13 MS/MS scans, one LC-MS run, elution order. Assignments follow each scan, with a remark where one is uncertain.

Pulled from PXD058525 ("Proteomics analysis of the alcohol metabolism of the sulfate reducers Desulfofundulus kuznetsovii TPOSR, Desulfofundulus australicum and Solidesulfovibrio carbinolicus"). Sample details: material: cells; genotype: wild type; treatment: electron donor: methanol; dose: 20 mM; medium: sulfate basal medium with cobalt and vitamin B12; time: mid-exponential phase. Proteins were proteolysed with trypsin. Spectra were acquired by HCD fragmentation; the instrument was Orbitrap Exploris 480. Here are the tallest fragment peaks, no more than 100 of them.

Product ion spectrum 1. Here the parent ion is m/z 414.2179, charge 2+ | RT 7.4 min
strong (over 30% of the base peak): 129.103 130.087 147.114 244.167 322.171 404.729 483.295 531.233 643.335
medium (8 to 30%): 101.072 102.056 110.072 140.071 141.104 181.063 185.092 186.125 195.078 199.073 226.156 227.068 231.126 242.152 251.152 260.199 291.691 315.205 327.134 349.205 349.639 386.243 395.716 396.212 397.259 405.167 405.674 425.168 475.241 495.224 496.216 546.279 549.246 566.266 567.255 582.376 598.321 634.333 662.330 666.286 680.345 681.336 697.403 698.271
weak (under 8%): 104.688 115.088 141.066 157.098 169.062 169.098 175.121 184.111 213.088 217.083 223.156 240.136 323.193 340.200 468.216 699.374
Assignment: QTDPAAPK
Probability: 99%
Monoisotopic mass: 826.4185 Da | Error: +3.3 ppm | Bond coverage: 7 of 7
Ions assigned: 147.114 -> y1, 244.167 -> y2, 315.205 -> y3, 386.243 -> y4, 483.295 -> y5, 242.152 -> y5++, 598.321 -> y6, 699.374 -> y7, 129.103 -> y1-H2O, 130.087 -> y1-NH3, 226.156 -> y2-H2O, 213.088 -> b2-NH3, 327.134 -> b3-H2O, 425.168 -> b4-NH3, 495.224 -> b5-H2O, 566.266 -> b6-H2O, 101.072 -> a1, 240.136 -> internal-PAA

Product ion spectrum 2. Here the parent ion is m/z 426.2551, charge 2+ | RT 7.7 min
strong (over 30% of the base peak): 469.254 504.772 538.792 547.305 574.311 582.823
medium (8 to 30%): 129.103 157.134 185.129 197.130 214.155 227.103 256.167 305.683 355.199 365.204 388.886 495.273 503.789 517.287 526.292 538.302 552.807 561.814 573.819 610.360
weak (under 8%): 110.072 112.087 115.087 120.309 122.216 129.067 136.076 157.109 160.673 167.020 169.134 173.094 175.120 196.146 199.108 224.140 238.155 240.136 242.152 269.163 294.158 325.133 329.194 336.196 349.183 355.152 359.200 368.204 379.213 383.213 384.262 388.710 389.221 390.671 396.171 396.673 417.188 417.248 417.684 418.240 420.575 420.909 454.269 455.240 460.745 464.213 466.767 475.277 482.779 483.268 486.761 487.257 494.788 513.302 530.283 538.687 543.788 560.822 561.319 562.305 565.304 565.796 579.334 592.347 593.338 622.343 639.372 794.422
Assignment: no reliable match

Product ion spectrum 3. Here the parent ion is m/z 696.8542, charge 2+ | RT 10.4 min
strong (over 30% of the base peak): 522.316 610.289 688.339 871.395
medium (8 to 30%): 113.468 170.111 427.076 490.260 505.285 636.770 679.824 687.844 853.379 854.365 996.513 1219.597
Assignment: QAVDERGDPHLR
Probability: 60%
Ions assigned: 522.316 -> y4, 490.260 -> y8++, 871.395 -> b8, 505.285 -> y4-NH3, 853.379 -> b8-H2O, 854.365 -> b8-NH3, 687.844 -> prec-H2O++, 688.339 -> prec-NH3++

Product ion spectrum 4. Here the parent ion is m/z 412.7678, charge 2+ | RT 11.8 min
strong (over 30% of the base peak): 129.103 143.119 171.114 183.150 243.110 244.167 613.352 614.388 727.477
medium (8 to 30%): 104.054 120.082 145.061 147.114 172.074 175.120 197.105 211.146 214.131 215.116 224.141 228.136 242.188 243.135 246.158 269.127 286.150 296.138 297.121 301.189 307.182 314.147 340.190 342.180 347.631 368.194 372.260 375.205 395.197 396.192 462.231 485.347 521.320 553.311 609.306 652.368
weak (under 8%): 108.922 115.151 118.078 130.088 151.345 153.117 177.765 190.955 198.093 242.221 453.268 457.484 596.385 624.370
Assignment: PIELKPK
Probability: 90%
Monoisotopic mass: 823.5167 Da | Error: +5.2 ppm | Bond coverage: 6 of 6
Ions assigned: 147.114 -> y1, 244.167 -> y2, 372.260 -> y3, 485.347 -> y4, 614.388 -> y5, 727.477 -> y6, 211.146 -> b2, 340.190 -> b3, 453.268 -> b4, 129.103 -> y1-H2O, 130.088 -> y1-NH3, 596.385 -> y5-H2O, 183.150 -> a2

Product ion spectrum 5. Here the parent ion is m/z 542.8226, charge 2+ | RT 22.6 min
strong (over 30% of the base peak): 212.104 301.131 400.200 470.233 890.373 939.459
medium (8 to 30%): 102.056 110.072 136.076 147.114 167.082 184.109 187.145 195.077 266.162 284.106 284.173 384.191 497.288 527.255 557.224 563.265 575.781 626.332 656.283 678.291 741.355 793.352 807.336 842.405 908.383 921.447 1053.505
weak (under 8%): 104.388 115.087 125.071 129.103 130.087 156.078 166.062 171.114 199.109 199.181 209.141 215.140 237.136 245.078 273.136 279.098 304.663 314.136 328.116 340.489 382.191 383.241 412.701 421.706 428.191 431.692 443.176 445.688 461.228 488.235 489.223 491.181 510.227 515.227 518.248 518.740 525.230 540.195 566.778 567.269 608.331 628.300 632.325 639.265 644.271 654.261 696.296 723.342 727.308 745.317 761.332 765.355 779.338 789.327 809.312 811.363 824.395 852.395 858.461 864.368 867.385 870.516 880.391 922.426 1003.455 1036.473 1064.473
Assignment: no reliable match
Part of the spectrum fits: YHVYDETIPNPTDENVHK (4+, m/z 543.51): 147.114 -> y1, 284.173 -> y2, 301.131 -> b2, 383.241 -> y3, 400.200 -> b3, 563.265 -> b4, 678.291 -> b5, 741.355 -> y6, 807.336 -> b6, 842.405 -> y7, 908.383 -> b7, 939.459 -> y8

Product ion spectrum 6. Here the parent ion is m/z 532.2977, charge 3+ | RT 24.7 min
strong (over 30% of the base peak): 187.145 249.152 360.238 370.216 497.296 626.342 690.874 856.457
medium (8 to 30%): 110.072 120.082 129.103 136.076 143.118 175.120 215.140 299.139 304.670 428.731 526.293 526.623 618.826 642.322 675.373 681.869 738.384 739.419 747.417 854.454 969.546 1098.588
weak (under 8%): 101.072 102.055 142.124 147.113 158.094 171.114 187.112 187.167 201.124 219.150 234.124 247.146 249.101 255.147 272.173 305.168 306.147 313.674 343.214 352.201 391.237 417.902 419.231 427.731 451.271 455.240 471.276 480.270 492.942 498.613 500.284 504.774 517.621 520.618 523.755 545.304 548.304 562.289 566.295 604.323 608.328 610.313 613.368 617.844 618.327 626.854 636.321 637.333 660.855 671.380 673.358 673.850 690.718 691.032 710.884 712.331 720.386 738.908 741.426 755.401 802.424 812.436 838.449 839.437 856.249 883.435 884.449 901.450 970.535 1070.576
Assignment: unidentified

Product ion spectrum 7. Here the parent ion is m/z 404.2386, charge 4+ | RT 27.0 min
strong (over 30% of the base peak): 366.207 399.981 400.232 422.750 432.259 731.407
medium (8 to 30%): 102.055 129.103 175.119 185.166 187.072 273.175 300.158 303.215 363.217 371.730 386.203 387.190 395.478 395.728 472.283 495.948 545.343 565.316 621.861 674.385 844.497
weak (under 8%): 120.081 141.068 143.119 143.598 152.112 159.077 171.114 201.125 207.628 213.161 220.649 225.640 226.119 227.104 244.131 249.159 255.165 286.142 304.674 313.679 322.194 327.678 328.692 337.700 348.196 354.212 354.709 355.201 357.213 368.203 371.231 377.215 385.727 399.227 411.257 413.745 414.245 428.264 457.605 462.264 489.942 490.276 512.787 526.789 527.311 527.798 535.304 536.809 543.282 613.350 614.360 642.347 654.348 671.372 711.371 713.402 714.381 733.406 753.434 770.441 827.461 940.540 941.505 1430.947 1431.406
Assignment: no peptide assigned

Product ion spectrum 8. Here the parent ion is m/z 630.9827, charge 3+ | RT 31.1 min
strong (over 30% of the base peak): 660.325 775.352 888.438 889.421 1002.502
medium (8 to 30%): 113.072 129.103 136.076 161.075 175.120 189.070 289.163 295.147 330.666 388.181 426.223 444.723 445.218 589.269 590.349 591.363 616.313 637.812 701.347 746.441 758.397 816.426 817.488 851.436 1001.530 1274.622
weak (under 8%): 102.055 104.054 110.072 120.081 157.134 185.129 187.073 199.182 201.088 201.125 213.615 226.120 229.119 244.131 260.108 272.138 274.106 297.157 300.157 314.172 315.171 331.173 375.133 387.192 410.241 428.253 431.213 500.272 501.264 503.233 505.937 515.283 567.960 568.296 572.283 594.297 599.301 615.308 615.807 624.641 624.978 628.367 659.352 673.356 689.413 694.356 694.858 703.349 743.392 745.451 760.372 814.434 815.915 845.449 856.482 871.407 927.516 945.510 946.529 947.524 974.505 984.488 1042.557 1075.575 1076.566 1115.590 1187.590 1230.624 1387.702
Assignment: unknown

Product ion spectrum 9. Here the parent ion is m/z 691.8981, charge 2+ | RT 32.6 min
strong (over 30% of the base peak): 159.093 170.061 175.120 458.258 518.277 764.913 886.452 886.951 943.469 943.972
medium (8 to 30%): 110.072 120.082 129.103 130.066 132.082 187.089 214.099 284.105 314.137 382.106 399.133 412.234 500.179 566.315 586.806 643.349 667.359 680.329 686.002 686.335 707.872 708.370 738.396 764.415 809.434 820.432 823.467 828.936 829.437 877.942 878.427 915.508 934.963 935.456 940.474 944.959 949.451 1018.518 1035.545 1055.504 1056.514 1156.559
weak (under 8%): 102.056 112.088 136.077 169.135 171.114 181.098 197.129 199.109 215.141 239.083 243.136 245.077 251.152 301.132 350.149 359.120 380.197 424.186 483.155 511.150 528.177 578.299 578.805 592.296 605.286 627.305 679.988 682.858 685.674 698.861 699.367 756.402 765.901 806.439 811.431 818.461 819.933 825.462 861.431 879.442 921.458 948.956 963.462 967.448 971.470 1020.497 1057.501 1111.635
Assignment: TGLPVPPGFAVTAR
Probability: 50%
Ions assigned: 175.120 -> y1, 818.461 -> y8, 915.508 -> y9, 458.258 -> y9++, 1111.635 -> y11, 112.088 -> immonium R-NH3, 120.082 -> immonium F

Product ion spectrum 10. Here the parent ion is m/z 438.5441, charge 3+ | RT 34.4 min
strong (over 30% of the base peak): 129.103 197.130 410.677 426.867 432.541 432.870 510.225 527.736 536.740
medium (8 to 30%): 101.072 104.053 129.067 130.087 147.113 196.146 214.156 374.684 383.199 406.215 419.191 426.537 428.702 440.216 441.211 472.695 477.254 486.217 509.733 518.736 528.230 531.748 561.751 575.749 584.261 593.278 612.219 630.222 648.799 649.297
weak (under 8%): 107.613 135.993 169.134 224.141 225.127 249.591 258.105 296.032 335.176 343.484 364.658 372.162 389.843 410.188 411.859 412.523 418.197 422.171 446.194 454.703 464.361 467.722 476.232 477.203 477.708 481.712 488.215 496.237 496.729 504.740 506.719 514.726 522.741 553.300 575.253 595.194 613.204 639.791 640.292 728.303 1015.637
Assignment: unassigned

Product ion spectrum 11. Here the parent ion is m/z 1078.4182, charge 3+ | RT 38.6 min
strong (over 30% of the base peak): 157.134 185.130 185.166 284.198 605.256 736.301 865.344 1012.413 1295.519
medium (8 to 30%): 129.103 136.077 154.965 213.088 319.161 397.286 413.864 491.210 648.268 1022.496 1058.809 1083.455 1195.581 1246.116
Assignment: no reliable match

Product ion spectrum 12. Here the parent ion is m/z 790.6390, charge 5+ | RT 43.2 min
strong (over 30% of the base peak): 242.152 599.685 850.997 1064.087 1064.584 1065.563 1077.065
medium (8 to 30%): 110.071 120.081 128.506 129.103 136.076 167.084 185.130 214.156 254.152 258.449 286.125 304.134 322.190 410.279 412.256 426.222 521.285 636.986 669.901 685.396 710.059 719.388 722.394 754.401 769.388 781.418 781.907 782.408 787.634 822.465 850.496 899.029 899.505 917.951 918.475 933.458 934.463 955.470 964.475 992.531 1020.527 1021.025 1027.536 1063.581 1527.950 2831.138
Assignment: unknown

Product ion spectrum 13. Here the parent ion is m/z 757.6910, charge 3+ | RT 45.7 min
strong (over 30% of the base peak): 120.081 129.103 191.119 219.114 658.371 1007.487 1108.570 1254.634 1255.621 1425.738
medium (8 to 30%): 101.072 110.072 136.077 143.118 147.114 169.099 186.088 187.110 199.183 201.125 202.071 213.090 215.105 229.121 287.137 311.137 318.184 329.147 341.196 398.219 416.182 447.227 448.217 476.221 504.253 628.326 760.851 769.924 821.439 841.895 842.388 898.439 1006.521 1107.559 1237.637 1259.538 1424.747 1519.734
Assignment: VDNFIYFIDHSSSMAFSYK
Probability: 90%
Monoisotopic mass: 2270.0354 Da | Error: +6.9 ppm | Bond coverage: 7 of 18
Ions assigned: 147.114 -> y1, 1259.538 -> y11, 1519.734 -> y13, 841.895 -> y14++, 898.439 -> y15++, 215.105 -> b2, 329.147 -> b3, 476.221 -> b4, 129.103 -> y1-H2O, 311.137 -> b3-H2O, 187.110 -> a2, 110.072 -> immonium H, 120.081 -> immonium F, 136.077 -> immonium Y
Further peaks fit a co-eluting peptide: AFVETGQLGIFTNAYFLGGHK (3+, m/z 757.39): 219.114 -> b2, 318.184 -> b3, 341.196 -> y3, 398.219 -> y4, 447.227 -> b4, 658.371 -> y6, 821.439 -> y7, 1006.521 -> y9, 1254.634 -> y11, 1424.747 -> y13